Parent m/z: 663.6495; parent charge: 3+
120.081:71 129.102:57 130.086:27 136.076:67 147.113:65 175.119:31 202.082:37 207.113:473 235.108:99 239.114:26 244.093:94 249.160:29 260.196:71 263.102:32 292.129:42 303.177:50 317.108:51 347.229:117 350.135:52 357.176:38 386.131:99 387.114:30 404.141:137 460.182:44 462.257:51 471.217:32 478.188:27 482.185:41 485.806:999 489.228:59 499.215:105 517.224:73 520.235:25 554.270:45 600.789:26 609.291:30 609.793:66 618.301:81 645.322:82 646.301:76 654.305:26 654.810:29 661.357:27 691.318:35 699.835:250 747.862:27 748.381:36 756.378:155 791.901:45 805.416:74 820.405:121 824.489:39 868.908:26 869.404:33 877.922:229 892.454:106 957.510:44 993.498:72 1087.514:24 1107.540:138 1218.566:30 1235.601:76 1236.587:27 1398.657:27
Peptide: SFDGALYQNTSGSTKEQR (secure)
PTMs: none
Mass error: +1.6 ppm
Matched intensity: 53%
Bonds covered: 13 of 17
Measured neutral mass: 1987.927 Da
Order not shown by the fragments: S1-F2, G12-S13, T14-E16
What each peak is:
120.081 71 imm F
129.102 57 none
130.086 27 none
136.076 67 imm Y
147.113 65 none
175.119 31 y1
202.082 37 none
207.113 473 a2
235.108 99 b2
239.114 26 none
244.093 94 internal DGA
249.160 29 none
260.196 71 none
263.102 32 internal FD
292.129 42 internal YQ
303.177 50 y2
317.108 51 none
347.229 117 none
350.135 52 b3
357.176 38 internal DGAL
386.131 99 none
387.114 30 none
404.141 137 none
460.182 44 b5-18
462.257 51 none
471.217 32 none
478.188 27 b5
482.185 41 none
485.806 999 none
489.228 59 none
499.215 105 none
517.224 73 none
520.235 25 none
554.270 45 y10^2
600.789 26 none
609.291 30 y11-18^2
609.793 66 y11-17^2
618.301 81 y11^2
645.322 82 none
646.301 76 none
654.305 26 none
654.810 29 none
661.357 27 y5
691.318 35 y12-17^2
699.835 250 y12^2
747.862 27 y13-17^2
748.381 36 none
756.378 155 y13^2
791.901 45 y14^2
805.416 74 y7
820.405 121 y15^2
824.489 39 none
868.908 26 y16-18^2
869.404 33 y16-17^2
877.922 229 y16^2
892.454 106 y8
957.510 44 none
993.498 72 y9
1087.514 24 none
1107.540 138 y10
1218.566 30 y11-17
1235.601 76 y11
1236.587 27 none
1398.657 27 y12

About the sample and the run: The study covers Cellulophaga lytica and Pseudosulfitobacter pseudonitzschiae. Experimental condition: material: cells from agar colonies; medium: RMAR agar (1.2% agar). Digestion enzyme: trypsin. Acquisition: HCD on Orbitrap Exploris 480.